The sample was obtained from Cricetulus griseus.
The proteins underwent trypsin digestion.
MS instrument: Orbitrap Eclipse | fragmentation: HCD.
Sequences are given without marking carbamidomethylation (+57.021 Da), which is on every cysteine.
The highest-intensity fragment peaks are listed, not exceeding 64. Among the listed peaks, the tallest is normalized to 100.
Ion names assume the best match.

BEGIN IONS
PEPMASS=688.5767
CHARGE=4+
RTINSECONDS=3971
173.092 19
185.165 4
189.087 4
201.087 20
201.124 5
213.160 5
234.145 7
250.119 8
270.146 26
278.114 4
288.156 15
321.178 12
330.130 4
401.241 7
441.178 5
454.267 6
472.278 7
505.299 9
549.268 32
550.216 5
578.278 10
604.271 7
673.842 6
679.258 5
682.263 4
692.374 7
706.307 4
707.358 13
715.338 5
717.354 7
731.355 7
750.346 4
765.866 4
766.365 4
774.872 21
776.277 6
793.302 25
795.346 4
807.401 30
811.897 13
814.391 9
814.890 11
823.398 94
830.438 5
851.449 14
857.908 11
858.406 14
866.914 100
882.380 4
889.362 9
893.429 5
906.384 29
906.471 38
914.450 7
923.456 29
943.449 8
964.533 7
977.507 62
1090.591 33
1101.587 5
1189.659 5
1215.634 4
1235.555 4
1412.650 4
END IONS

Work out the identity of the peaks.
234.145 -> y2+, 321.178 -> y3+, 505.299 -> y5+, 707.358 -> y7+, 673.842 -> y12++, 731.355 -> y13++, 774.872 -> y14++, 823.398 -> y15++, 549.268 -> y15+++, 866.914 -> y16++, 578.278 -> y16+++, 923.456 -> y17++, 201.087 -> b2+, 330.130 -> b3+, 550.216 -> b5+, 679.258 -> b6+, 793.302 -> b7+, 906.384 -> b8+, 765.866 -> y14-H2O++, 766.365 -> y14-NH3++, 814.391 -> y15-H2O++, 814.890 -> y15-NH3++, 857.908 -> y16-H2O++, 858.406 -> y16-NH3++, 914.450 -> y17-H2O++, 776.277 -> b7-NH3+, 889.362 -> b8-NH3+, 173.092 -> a2+, 201.124 -> int. LS

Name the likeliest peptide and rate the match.
  AEEGYENLLSPSDM[+15.9949]NHLKSDALSSK | fairly confident
Likely also present: STVLAVDNFNGIK [z=2] - 189.087 -> b2+, 288.156 -> b3+, 401.241 -> b4+, 472.278 -> b5+, 692.374 -> y6+, 807.401 -> y7+, 906.471 -> y8+, 977.507 -> y9+, 1090.591 -> y10+, 1189.659 -> y11+